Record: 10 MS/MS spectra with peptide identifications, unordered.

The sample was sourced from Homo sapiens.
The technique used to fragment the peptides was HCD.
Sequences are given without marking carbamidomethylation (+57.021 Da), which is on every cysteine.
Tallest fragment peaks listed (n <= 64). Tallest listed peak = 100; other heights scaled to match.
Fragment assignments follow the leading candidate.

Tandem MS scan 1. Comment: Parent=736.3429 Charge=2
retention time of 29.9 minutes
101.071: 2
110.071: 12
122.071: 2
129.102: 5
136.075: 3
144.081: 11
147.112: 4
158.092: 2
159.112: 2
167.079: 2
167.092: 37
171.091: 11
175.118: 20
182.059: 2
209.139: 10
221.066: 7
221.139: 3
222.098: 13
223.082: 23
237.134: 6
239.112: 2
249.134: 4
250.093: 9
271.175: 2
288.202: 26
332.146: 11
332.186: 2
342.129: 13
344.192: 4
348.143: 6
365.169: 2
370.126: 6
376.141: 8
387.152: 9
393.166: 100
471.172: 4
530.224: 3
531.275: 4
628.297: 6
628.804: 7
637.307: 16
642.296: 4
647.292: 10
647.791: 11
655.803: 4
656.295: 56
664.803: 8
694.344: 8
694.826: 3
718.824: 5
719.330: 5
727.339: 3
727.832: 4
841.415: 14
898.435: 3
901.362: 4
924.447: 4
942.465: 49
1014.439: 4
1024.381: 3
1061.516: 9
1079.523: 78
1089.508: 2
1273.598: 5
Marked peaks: y1 = 175.118; y2 = 288.202; y5 = 694.344; y6 = 841.415; y7 = 942.465; y8 = 1079.523; y1-NH3 = 158.092; y2-NH3 = 271.175; y7-H2O = 924.447; y8-H2O = 1061.516; parent-H2O++ = 727.339; parent-NH3++ = 727.832; H immonium = 110.071; Y immonium = 136.075
Proposed sequence: [Carbamyl]-WYHTFYNELR
Assignment confidence: 99%

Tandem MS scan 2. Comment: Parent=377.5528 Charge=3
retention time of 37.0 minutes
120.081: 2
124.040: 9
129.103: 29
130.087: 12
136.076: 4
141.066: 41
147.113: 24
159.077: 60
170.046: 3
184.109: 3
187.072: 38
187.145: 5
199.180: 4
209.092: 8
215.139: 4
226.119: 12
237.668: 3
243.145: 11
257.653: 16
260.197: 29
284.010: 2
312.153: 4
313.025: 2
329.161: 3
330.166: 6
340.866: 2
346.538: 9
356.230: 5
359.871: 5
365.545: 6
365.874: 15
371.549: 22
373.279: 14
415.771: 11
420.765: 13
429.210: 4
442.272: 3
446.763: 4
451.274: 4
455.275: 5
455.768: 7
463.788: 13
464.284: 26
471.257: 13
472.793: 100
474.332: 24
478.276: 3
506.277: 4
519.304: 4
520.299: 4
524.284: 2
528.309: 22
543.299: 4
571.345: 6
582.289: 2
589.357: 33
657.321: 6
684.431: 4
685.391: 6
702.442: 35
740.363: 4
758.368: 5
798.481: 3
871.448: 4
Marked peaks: y1 = 147.113; y2 = 260.197; y3 = 373.279; y3++ = 187.145; y4 = 474.332; y4++ = 237.668; y5 = 589.357; y6 = 702.442; y7++ = 415.771; y8++ = 472.793; b2 = 187.072; b4 = 429.210; b6 = 657.321; b6++ = 329.161; b7 = 758.368; b8 = 871.448; y1-H2O = 129.103; y1-NH3 = 130.087; y5-H2O = 571.345; y6-H2O = 684.431; y8-H2O++ = 463.788; y8-NH3++ = 464.284; y9-H2O++ = 528.309; b5-H2O = 524.284; b7-H2O = 740.363; a2 = 159.077; parent-H2O+++ = 371.549; int. TL = 215.139; int. NK = 243.145; int. LDT = 330.166; int. NKL = 356.230; int. NKLD = 471.257
Proposed sequence: GENKLDTLIK
Assignment confidence: 99%

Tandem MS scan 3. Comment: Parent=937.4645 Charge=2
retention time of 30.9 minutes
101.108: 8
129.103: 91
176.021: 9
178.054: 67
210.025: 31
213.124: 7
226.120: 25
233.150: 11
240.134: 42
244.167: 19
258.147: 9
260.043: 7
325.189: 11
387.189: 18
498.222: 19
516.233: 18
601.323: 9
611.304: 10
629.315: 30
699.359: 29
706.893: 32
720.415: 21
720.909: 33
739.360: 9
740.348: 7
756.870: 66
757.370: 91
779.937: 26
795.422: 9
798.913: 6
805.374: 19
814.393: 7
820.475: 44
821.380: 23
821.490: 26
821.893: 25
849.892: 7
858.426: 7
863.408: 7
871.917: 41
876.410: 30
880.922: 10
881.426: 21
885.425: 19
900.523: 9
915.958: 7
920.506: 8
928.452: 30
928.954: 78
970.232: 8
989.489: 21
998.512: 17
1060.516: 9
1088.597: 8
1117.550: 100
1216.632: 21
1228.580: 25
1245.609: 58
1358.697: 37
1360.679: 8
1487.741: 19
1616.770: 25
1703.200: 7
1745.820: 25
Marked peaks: y2 = 233.150; y7 = 805.374; y8 = 876.410; y9 = 989.489; y10 = 1060.516; y11 = 1117.550; y12 = 1245.609; y13 = 1358.697; y14 = 1487.741; y15 = 1616.770; y16 = 1745.820; b2 = 258.147; b3 = 387.189; b4 = 516.233; b5 = 629.315; b6 = 757.370; b7 = 814.393; b8 = 885.425; b9 = 998.512; b13++ = 699.359; b14++ = 756.870; b15++ = 821.380; b16++ = 871.917; y12-NH3 = 1228.580; b2-H2O = 240.134; b4-H2O = 498.222; b5-H2O = 611.304; b6-H2O = 739.360; b6-NH3 = 740.348; b16-NH3++ = 863.408; a1 = 101.108; a5 = 601.323; parent-H2O++ = 928.452; parent-NH3++ = 928.954
Proposed sequence: KEEELQGALARGDDETL
Assignment confidence: 99%

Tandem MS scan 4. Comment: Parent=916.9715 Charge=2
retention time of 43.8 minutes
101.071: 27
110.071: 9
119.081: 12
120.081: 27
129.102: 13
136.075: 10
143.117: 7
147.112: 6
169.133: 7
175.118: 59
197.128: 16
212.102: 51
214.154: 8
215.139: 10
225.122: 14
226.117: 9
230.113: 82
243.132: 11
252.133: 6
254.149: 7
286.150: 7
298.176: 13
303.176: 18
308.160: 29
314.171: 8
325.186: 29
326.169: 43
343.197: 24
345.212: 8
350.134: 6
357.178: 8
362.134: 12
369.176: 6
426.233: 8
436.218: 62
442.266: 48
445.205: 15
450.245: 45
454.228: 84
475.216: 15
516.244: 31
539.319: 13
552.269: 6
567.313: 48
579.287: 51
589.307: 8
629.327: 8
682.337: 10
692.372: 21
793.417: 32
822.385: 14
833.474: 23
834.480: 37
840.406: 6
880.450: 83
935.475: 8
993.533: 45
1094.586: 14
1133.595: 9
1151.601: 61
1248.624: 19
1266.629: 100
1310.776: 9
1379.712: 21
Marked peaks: y1 = 175.118; y2 = 303.176; y3 = 450.245; y4 = 579.287; y5 = 692.372; y6 = 793.417; y7 = 880.450; y8 = 993.533; y9 = 1094.586; y10 = 1151.601; y11 = 1266.629; y12 = 1379.712; b2 = 225.122; b3 = 326.169; b4 = 454.228; b5 = 567.313; b6 = 682.337; b8 = 840.406; y2-NH3 = 286.150; y10-H2O = 1133.595; y11-H2O = 1248.624; b3-H2O = 308.160; b4-H2O = 436.218; b9-H2O = 935.475; a2 = 197.128; a3 = 298.176; a4 = 426.233; a5 = 539.319; int. TQ-H2O = 212.102; int. LT = 215.139; int. TQ = 230.113; int. IE = 243.132; int. LTQ-H2O = 325.186; int. LTQ = 343.197; int. QID = 357.178; Q immonium = 101.071; F immonium = 120.081
Proposed sequence: [Gln->pyro-Glu]-QLTQIDGTLSTIEFQR
Assignment confidence: 99%

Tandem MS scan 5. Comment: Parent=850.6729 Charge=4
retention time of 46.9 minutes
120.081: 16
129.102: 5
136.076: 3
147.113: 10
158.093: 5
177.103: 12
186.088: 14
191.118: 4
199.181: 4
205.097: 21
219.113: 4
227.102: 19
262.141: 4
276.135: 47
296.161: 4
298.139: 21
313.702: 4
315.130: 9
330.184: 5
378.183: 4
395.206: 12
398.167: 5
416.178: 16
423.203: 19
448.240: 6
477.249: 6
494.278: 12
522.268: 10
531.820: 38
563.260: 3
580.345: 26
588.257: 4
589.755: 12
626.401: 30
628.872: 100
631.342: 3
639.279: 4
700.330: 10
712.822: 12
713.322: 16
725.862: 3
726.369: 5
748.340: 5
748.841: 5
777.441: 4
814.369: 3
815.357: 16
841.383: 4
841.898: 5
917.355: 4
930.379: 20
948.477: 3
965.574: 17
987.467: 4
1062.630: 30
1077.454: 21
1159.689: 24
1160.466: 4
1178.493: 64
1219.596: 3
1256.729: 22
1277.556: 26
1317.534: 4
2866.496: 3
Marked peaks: y1 = 147.113; y2 = 262.141; y4 = 448.240; y5 = 563.260; y6 = 700.330; y7 = 815.357; y8 = 930.379; y9 = 1077.454; y10 = 1178.493; y10++ = 589.755; y11 = 1277.556; y11++ = 639.279; y12++ = 712.822; y13++ = 748.340; y1-H2O = 129.102; y10-H2O = 1160.466; y15-H2O++ = 841.383; int. GFA = 276.135; int. GFAF = 423.203; F immonium = 120.081; y12++ iso1 = 713.322; y13++ iso1 = 748.841
Proposed sequence: EVIEIMTDRGSGKKRGFAFVTFDDHDSVDK
Assignment confidence: 90%
Probably co-isolated: NAETPEATTQQETDTDLPEAPPPPLEPAVIAR, 4+, precursor 850.42. Ions: b2 = 186.088; b3 = 315.130; b4 = 416.178; y6 = 626.401; y9 = 965.574; y10 = 1062.630; y11 = 1159.689; y12 = 1256.729

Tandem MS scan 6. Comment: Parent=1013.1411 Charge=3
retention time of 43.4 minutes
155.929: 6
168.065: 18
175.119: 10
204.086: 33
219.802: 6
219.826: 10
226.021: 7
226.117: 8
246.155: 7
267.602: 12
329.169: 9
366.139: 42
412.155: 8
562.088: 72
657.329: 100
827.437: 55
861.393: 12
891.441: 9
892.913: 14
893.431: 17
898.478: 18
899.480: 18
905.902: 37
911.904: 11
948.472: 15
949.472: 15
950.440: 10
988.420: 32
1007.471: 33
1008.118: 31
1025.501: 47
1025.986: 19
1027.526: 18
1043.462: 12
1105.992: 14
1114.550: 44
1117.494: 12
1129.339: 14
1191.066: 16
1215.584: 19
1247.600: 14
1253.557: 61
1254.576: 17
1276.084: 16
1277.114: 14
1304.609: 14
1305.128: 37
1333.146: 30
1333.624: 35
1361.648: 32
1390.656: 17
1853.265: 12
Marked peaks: y1 = 175.119; y2 = 246.155; y6 = 657.329; y6++ = 329.169; y8 = 827.437; y9 = 898.478; y10 = 1027.526; y11 = 1114.550; y12 = 1215.584; y17++ = 892.913; y20++ = 1025.501; y25++ = 1247.600; y27++ = 1304.609; y28++ = 1333.146; y29++ = 1361.648; b14 = 988.420; b17 = 1253.557; b21++ = 861.393; b22++ = 911.904; b26++ = 1105.992; b7-H2O = 412.155; parent-NH3+++ = 1007.471; int. PQ = 226.117; y9 iso1 = 899.480
Proposed sequence: GGGSGGGGGGGSSRPPAPQENTTSEAGLPQGEAR
Assignment confidence: 90%

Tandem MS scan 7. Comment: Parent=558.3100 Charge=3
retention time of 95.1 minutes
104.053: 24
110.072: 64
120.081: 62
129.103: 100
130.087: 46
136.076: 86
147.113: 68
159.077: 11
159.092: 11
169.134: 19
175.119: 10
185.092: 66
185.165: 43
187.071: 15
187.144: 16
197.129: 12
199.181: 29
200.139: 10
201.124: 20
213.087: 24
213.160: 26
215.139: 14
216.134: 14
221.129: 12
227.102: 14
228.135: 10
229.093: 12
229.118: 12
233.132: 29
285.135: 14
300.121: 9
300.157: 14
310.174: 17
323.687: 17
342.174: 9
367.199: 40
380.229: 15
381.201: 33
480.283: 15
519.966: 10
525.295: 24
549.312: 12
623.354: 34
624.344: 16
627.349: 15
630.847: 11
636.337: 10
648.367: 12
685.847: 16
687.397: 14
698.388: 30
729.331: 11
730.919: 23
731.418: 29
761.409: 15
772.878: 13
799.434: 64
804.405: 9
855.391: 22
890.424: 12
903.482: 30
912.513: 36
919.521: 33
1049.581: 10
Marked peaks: y1 = 147.113; y2 = 310.174; y3 = 367.199; y4 = 480.283; y5 = 627.349; y6 = 698.388; y7 = 799.434; y8 = 912.513; y9 = 1049.581; y9++ = 525.295; y11++ = 623.354; y12++ = 687.397; y13++ = 730.919; y14+++ = 519.966; b2 = 213.087; b3 = 300.121; b6 = 624.344; b7 = 761.409; b7++ = 381.201; y1-H2O = 129.103; y1-NH3 = 130.087; a2 = 185.092; int. PV-CO = 169.134; int. LT-CO = 187.144; int. PV = 197.129; int. LT = 215.139; int. SK = 216.134; H immonium = 110.072; F immonium = 120.081; Y immonium = 136.076; y13++ iso1 = 731.418
Proposed sequence: DPSKPVHLTAFLGYK
Assignment confidence: 99%

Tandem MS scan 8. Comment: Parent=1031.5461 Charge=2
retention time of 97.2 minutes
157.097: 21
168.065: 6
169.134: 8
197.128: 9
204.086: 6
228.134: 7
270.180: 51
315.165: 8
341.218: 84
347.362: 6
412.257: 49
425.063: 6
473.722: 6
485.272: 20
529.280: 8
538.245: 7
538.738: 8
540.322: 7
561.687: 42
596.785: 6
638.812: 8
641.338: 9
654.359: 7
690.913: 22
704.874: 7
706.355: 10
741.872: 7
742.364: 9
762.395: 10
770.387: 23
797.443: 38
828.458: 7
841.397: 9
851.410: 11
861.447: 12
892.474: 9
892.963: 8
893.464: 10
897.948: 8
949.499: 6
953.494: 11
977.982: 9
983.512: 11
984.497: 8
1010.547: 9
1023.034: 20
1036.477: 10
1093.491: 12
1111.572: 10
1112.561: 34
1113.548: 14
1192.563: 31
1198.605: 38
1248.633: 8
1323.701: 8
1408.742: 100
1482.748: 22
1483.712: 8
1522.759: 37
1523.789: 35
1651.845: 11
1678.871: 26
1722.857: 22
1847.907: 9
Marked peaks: y5 = 641.338; y6 = 797.443; y8 = 983.512; y9 = 1111.572; y10 = 1198.605; y12 = 1408.742; y12++ = 704.874; y13 = 1522.759; y15++ = 861.447; y17++ = 953.494; b1 = 157.097; b2 = 270.180; b3 = 341.218; b4 = 412.257; b5 = 540.322; b6 = 654.359; b16++ = 892.474; b12-NH3 = 1248.633; parent-NH3++ = 1023.034
Proposed sequence: [Carbamyl]-LLAAQNPLSQADRPHQLF
Assignment confidence: 99%

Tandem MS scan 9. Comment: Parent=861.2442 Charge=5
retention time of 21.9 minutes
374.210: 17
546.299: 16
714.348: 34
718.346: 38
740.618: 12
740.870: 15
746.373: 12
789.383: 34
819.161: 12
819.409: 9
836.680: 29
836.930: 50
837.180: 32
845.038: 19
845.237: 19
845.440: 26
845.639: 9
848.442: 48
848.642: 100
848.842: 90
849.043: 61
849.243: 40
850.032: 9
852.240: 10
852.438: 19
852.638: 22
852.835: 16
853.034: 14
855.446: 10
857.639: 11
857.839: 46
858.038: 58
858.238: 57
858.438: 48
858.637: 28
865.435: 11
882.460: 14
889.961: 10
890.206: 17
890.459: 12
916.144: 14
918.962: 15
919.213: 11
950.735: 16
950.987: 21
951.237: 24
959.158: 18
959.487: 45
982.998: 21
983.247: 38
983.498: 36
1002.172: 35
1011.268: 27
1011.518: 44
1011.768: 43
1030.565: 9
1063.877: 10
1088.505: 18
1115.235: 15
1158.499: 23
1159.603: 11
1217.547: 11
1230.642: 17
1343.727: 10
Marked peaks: y4 = 546.299; y8 = 1030.565; y9 = 1159.603; y10 = 1230.642; y11 = 1343.727; y14++ = 855.446; y23+++ = 882.460; y24+++ = 916.144; y25+++ = 959.158; y26+++ = 1002.172; y28+++ = 1063.877; y30+++ = 1115.235; b3 = 374.210; b6 = 746.373; b7 = 845.440; b8 = 959.487; y17-NH3++ = 1011.518; parent-CH4SO^5 = 848.442; parent-H2O^5 = 857.639; parent-NH3^5 = 857.839; parent-CH4SO^5 iso1 = 848.642; parent-CH4SO^5 iso2 = 848.842; parent-CH4SO^5 iso3 = 849.043; parent-NH3^5 iso1 = 858.038; parent-NH3^5 iso2 = 858.238; parent-NH3^5 iso3 = 858.438
Proposed sequence: M[Oxidation]LLEKDVNPGGKEETPGQRPAVTETHQLAELNEKKNER
Assignment confidence: 90%

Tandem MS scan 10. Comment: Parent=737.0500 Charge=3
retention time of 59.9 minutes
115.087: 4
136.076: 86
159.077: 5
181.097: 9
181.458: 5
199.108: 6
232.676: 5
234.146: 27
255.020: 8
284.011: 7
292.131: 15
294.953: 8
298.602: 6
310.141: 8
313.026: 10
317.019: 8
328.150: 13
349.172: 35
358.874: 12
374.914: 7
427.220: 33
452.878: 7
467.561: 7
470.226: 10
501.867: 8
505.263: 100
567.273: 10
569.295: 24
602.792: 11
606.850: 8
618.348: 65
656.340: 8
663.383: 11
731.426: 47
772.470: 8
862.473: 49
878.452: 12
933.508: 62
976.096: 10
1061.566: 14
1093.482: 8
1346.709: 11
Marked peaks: y2 = 234.146; y3 = 349.172; y5 = 505.263; y6 = 618.348; y7 = 731.426; y8 = 862.473; y9 = 933.508; y10 = 1061.566; int. SA = 159.077; int. YQ = 292.131; Y immonium = 136.076
Proposed sequence: [Acetyl]-ALTELSLGSAYQAMILGVDSK
Assignment confidence: 90%